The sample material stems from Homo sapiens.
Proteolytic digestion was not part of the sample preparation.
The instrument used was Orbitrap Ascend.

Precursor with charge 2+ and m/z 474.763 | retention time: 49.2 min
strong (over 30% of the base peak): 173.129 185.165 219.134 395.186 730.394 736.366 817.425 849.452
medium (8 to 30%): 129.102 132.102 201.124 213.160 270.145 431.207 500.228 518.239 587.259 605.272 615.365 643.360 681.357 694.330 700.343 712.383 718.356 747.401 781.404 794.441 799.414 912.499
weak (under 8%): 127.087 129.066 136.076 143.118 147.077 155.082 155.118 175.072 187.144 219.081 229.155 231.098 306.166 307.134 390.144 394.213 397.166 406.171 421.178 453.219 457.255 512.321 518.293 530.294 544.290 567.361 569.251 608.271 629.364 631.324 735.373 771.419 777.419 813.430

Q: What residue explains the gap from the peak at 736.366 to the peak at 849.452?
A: It works out to 113.086, which fits leucine or isoleucine (L/I) (residue mass 113.084).

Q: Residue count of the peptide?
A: 10 amino acid residues.

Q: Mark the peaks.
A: 132.10 = y1, 219.13 = y2, 306.17 = y3, 608.27 = y7, 736.37 = y8, 849.45 = y9, 213.16 = b2, 512.32 = b6, 643.36 = b7, 730.39 = b8, 817.43 = b9, 201.12 = y2-H2O, 718.36 = y8-H2O, 712.38 = b8-H2O, 799.41 = b9-H2O, 185.17 = a2, 615.37 = a7, 147.08 = int SS-CO, 175.07 = int SS, 219.08 = int MS

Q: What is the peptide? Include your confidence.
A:
#1 VLKGGGMSSL	99%

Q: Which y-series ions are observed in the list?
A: y1, y2, y3, y7, y8 and y9.

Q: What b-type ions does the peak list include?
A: b2, b6, b7, b8 and b9.

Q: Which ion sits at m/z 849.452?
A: The peak at m/z 849.452 belongs to y9, i.e. the last 9 residues (LKGGGMSSL), charge 1+.